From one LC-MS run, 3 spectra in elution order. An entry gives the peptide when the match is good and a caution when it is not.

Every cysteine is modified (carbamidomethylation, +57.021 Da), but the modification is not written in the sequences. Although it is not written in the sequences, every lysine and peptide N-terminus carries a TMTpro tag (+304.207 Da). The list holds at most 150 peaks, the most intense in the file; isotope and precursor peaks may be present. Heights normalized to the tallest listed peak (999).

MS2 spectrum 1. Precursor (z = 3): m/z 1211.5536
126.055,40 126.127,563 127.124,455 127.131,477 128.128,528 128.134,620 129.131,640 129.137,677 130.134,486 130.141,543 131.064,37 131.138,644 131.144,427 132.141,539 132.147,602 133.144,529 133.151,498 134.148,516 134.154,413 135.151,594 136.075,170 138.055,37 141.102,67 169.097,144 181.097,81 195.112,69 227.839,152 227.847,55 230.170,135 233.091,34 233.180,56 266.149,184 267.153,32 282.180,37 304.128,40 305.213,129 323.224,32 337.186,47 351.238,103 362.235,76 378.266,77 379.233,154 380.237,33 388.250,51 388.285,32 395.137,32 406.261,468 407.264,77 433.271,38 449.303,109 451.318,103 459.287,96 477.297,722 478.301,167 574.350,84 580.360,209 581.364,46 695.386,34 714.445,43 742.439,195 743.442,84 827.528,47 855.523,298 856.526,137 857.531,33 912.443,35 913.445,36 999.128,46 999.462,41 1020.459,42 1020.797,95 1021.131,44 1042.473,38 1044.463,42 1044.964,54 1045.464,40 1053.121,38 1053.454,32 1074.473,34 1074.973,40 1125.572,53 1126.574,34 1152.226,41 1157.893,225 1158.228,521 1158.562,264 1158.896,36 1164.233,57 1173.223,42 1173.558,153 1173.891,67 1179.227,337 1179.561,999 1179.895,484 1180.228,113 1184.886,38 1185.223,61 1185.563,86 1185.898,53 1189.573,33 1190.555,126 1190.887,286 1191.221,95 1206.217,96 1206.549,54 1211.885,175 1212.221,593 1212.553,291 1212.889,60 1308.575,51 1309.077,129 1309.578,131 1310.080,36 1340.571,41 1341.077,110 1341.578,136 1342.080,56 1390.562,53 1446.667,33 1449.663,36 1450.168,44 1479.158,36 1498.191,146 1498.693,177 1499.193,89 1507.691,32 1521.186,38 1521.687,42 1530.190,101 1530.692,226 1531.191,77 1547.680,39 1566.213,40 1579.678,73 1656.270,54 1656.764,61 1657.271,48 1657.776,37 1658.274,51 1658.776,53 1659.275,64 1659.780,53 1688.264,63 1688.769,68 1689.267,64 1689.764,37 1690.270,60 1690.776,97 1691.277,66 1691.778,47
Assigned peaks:
  126.127 tag reporter
  127.124 tag reporter
  127.131 tag reporter
  128.128 tag reporter
  128.134 tag reporter
  129.131 tag reporter
  129.137 tag reporter
  130.134 tag reporter
  130.141 tag reporter
  131.138 tag reporter
  131.144 tag reporter
  132.141 tag reporter
  132.147 tag reporter
  133.144 tag reporter
  133.151 tag reporter
  134.148 tag reporter
  134.154 tag reporter
  135.151 tag reporter
  136.075 imm Y
  266.149 internal APP
  267.153 internal APP iso1
  282.180 internal PAL
  305.213 whole tag
  337.186 internal APPA
  378.266 a1
  379.233 internal PPAL
  380.237 internal PPAL iso1
  406.261 b1
  407.264 b1 iso1
  449.303 a2
  451.318 y1
  459.287 b2-H2O
  477.297 b2
  478.301 b2 iso1
  574.350 b3
  580.360 y2
  581.364 y2 iso1
  695.386 y3
  714.445 a5
  742.439 b5
  743.442 b5 iso1
  827.528 a6
  855.523 b6
  856.526 b6 iso1
  857.531 b6 iso2
  1125.572 y7-CH4SO
  1126.574 y7-CH4SO iso1
  1173.558 b19-H3PO4 2+
  1189.573 y7
  1340.571 y20-H3PO4 2+
  1341.077 y20-H3PO4 2+ iso1
  1341.578 y20-H3PO4 2+ iso2
  1342.080 y20-H3PO4 2+ iso3
Peptide call: TAPPALPTGYDS(ph)EEEEESRPM(ox)SYDEK
Confidence: tentative
Close rivals: TAPPALPTGYDSEEEEES(ph)RPM(ox)SYDEK (doubtful); TAPPALPT(ph)GYDSEEEEESRPM(ox)SYDEK (doubtful)

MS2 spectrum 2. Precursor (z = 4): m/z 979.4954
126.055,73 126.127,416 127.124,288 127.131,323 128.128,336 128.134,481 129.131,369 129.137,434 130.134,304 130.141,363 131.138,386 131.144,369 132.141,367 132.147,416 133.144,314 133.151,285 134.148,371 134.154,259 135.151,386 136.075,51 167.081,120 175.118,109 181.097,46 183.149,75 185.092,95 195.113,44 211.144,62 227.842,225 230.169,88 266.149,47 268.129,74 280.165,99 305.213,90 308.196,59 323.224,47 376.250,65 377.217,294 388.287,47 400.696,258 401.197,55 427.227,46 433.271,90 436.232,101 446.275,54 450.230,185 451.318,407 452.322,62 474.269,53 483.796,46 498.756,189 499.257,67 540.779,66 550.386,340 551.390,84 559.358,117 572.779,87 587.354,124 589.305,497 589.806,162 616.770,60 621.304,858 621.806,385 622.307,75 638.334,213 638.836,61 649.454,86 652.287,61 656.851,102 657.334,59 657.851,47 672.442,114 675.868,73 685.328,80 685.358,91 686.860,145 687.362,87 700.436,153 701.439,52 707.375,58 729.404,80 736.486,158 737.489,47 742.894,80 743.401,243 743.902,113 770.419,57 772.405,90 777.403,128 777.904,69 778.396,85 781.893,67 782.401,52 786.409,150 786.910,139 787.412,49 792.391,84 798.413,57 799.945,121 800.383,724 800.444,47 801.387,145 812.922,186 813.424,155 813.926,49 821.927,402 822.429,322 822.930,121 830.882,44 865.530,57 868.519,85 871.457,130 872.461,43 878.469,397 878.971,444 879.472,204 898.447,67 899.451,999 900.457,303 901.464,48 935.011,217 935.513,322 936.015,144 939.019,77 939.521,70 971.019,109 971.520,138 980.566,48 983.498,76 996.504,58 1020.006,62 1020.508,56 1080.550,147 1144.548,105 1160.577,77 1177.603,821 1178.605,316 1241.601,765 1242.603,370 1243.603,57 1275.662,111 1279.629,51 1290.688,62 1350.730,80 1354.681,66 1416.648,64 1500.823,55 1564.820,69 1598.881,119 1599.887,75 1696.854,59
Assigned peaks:
  126.127 tag reporter
  127.124 tag reporter
  127.131 tag reporter
  128.128 tag reporter
  128.134 tag reporter
  129.131 tag reporter
  129.137 tag reporter
  130.134 tag reporter
  130.141 tag reporter
  131.138 tag reporter
  131.144 tag reporter
  132.141 tag reporter
  132.147 tag reporter
  133.144 tag reporter
  133.151 tag reporter
  134.148 tag reporter
  134.154 tag reporter
  135.151 tag reporter
  305.213 whole tag
  433.271 y5 2+
  451.318 y1
  452.322 y1 iso1
  483.796 b3 2+
  550.386 y2
  551.390 y2 iso1
  649.454 y3
  656.851 b7 2+
  707.375 b8 2+
  736.486 y4
  737.489 y4 iso1
  742.894 b9 2+
  777.403 b10-H2O 2+
  777.904 b10-H2O 2+ iso1
  781.893 y12-H3PO4 2+
  782.401 y12-H3PO4 2+ iso1
  786.409 b10 2+
  786.910 b10 2+ iso1
  787.412 b10 2+ iso2
  812.922 b11-H2O 2+
  813.424 b11-H2O 2+ iso1
  813.926 b11-H2O 2+ iso2
  821.927 b11 2+
  822.429 b11 2+ iso1
  822.930 b11 2+ iso2
  830.882 y12 2+
  865.530 y5
  878.469 b12 2+
  878.971 b12 2+ iso1
  879.472 b12 2+ iso2
  935.011 b13 2+
  935.513 b13 2+ iso1
  936.015 b13 2+ iso2
  1279.629 y9-H3PO4
Peptide call: NKDSGSDTASAIIPSTTPSVDS(ph)DDESVVK
Confidence: leaning
Close rivals: NKDSGSDTASAIIPSTTPS(ph)VDSDDESVVK (doubtful)

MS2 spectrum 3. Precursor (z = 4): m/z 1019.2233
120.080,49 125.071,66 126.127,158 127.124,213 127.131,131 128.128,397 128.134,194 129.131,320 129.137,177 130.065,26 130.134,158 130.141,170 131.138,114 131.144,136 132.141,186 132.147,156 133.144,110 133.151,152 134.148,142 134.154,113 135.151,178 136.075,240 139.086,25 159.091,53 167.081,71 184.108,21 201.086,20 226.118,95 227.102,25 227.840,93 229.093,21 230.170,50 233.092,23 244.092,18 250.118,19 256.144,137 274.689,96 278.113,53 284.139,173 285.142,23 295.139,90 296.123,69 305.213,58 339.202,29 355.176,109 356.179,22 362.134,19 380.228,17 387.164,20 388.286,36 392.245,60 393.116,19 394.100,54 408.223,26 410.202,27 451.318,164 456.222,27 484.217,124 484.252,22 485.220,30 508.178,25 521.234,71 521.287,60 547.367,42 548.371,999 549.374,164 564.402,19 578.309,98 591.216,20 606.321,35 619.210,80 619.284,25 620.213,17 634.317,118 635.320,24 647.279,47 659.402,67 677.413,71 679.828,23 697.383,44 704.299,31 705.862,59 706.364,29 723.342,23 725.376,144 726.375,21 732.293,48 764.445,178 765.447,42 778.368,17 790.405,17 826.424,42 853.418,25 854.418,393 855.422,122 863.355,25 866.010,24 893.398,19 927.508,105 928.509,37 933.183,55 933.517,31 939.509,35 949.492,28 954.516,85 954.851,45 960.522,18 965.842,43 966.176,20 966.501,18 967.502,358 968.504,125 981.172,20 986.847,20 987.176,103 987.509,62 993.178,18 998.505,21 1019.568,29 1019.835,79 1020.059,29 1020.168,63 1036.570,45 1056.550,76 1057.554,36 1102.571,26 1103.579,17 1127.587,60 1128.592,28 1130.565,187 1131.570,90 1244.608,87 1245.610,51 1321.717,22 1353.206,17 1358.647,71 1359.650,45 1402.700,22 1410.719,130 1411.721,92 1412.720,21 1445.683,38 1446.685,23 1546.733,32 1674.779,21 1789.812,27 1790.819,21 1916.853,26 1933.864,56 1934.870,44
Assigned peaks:
  120.080 imm F
  126.127 tag reporter
  127.124 tag reporter
  127.131 tag reporter
  128.128 tag reporter
  128.134 tag reporter
  129.131 tag reporter
  129.137 tag reporter
  130.134 tag reporter
  130.141 tag reporter
  131.138 tag reporter
  131.144 tag reporter
  132.141 tag reporter
  132.147 tag reporter
  133.144 tag reporter
  133.151 tag reporter
  134.148 tag reporter
  134.154 tag reporter
  135.151 tag reporter
  136.075 imm Y
  159.091 imm W
  201.086 internal AE
  226.118 internal PQ
  227.102 internal PE
  229.093 internal NN
  250.118 internal YN-CO
  256.144 internal PW-CO
  274.689 y2 2+
  278.113 internal YN
  284.139 internal PW
  285.142 internal PW iso1
  305.213 whole tag
  339.202 internal PQL
  355.176 internal PWA
  356.179 internal PWA iso1
  387.164 internal WAE
  392.245 b1
  394.100 internal S(ph)PE
  451.318 y1
  484.217 internal PWAE
  485.220 internal PWAE iso1
  521.287 b2
  548.371 y2
  549.374 y2 iso1
  578.309 b3
  647.279 internal PWAEY
  659.402 y3-H2O
  677.413 y3
  697.383 a4
  705.862 y9 2+
  706.364 y9 2+ iso1
  725.376 b4
  726.375 b4 iso1
  764.445 y4
  765.447 y4 iso1
  826.424 a5
  854.418 b5
  855.422 b5 iso1
  927.508 y5
  928.509 y5 iso1
  939.509 a6
  949.492 b6-H2O
  967.502 b6
  968.504 b6 iso1
  1056.550 y6
  1057.554 y6 iso1
  1102.571 a7
  1103.579 a7 iso1
  1127.587 y7
  1128.592 y7 iso1
  1130.565 b7
  1131.570 b7 iso1
  1244.608 b8
  1245.610 b8 iso1
  1358.647 b9
  1359.650 b9 iso1
  1410.719 y9
  1411.721 y9 iso1
  1412.720 y9 iso2
  1445.683 b10
  1446.685 b10 iso1
  1546.733 b11
  1674.779 b12
Peptide call: SEGFELYNNSTQNGS(ph)PESPQLPWAEYSEPK
Confidence: tentative
Close rivals: SEGFELYNNSTQNGSPES(ph)PQLPWAEYSEPK (tentative)

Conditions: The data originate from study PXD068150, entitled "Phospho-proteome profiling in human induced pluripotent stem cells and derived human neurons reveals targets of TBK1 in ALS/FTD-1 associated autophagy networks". The origin of the sample is Homo sapiens. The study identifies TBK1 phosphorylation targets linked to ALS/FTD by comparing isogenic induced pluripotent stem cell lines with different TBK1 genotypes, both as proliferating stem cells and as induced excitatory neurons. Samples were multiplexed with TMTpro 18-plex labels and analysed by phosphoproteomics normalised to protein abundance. The proteins had been digested by trypsin. Dissociation method: HCD.